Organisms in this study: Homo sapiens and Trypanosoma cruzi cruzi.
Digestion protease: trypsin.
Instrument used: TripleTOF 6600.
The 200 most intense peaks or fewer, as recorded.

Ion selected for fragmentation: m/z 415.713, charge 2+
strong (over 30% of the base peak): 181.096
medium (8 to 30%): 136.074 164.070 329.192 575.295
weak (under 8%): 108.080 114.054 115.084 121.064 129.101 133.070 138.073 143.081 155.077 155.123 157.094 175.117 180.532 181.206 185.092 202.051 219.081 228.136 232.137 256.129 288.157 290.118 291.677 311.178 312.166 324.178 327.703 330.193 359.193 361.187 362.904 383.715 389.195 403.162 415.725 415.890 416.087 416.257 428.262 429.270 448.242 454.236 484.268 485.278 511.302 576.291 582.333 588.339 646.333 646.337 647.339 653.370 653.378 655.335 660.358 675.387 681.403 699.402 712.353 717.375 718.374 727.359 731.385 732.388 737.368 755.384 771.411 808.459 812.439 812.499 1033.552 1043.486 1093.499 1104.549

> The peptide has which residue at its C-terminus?
Residue: arginine (R).

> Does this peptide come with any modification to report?
Yep: acetylation on the N-terminus and oxidation on M4.

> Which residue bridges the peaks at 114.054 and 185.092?
Subtraction gives 71.038, which matches the residue mass of alanine (A) (71.037).

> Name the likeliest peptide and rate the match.
(ac)-AAAM(ox)VPGR (confidence 99%)

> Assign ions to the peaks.
m/z 114.054: b1
m/z 175.117: y1
m/z 185.092: b2
m/z 228.136: a3
m/z 232.137: y2
m/z 256.129: b3
m/z 290.118: int. AAM(ox)
m/z 312.166: y3-NH3
m/z 329.192: y3
m/z 330.193: y3 isotope
m/z 359.193: y7 2+
m/z 383.715: precursor-CH4SO 2+
m/z 403.162: b4
m/z 428.262: y4
m/z 429.270: y4 isotope
m/z 511.302: y5-CH4SO
m/z 575.295: y5
m/z 582.333: y6-CH4SO
m/z 646.333: y6
m/z 647.339: y6 isotope
m/z 653.370: y7-CH4SO
m/z 717.375: y7
m/z 718.374: y7 isotope

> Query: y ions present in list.
y1, y2, y3, y4, y5, y6 and y7.

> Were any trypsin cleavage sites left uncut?
The peptide contains none.